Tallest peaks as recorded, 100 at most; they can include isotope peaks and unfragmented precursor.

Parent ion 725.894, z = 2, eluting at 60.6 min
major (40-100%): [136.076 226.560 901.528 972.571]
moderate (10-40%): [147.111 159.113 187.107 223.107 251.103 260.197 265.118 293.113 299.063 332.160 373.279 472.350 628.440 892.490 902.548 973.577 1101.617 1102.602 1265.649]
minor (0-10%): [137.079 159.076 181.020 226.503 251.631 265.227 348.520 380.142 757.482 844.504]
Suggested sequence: VSYEAGSEGVVLLK, almost certain
Mods: none
Elemental formula: C65H107N15O22
From protein: Beta-glucosidase (SAMN02745226_00449, A0A1M7S474)
Location: 326-339
Species: Fervidobacterium gondwanense
Observed mass: 1449.773 Da
Order taken from the database: V1-S2, G9-V10
Explained peaks:
y1+: 147.111
y2+: 260.197
y3+: 373.279
y4+: 472.350
y6+: 628.440
y7+: 757.482
y8+: 844.504
y9+: 901.528
y10+: 972.571
y11+: 1101.617
b2+: 187.107
b3-H2O+: 332.160
a2+: 159.113
int(SY-CO): 223.107
int(SY): 251.103
int(YE-CO): 265.118
int(YE): 293.113
int(SYE): 380.142
immonium Y: 136.076
immonium Y M+1: 137.079
y10+ M+1: 973.577

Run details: The sample was prepared from Fervidobacterium gondwanense DSM 13020. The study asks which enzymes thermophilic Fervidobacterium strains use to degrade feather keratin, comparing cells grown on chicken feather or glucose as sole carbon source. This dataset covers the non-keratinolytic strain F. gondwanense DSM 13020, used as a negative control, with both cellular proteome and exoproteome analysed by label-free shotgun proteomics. The sample: strain: DSM 13020; genome: CP126501. Proteolysis: trypsin. Instrument: Orbitrap Exploris 480.